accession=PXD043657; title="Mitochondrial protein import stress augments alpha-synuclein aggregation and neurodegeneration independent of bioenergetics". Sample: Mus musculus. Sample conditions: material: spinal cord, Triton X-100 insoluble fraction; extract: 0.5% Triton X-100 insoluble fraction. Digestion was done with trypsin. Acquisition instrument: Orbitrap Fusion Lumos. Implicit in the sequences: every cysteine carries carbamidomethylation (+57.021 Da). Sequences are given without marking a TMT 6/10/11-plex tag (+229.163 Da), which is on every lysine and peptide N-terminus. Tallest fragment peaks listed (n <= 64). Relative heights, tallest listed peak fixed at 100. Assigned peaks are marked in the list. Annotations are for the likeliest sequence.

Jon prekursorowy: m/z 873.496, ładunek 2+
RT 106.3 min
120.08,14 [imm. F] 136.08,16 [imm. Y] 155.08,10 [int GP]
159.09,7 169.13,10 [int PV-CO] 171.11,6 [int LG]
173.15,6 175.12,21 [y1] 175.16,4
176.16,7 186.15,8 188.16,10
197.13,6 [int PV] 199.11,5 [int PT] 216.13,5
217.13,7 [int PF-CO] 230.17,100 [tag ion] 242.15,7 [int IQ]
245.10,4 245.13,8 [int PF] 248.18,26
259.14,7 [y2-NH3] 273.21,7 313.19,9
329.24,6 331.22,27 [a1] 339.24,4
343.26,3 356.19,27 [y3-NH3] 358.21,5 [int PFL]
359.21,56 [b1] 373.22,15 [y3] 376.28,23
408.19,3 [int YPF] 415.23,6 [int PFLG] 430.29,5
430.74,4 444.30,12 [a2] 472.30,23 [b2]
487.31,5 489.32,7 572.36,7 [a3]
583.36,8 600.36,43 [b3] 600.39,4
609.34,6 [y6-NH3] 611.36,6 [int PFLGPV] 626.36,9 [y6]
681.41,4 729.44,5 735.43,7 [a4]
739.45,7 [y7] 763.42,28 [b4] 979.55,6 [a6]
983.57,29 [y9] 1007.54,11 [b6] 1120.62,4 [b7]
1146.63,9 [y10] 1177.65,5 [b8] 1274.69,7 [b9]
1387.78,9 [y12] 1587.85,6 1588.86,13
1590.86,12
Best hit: EIQYPFLGPVPTR
ID confidence: confident
Modifications: only the fixed ones
Formula: C80[13C]4H129N18[15N]O21
Calculated monoisotopic mass: 1744.9715 Da
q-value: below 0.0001
Protein: N-alpha-acetyltransferase 25, NatB auxiliary subunit (Naa25, Q8BWZ3)
Observed mass: 1744.977 Da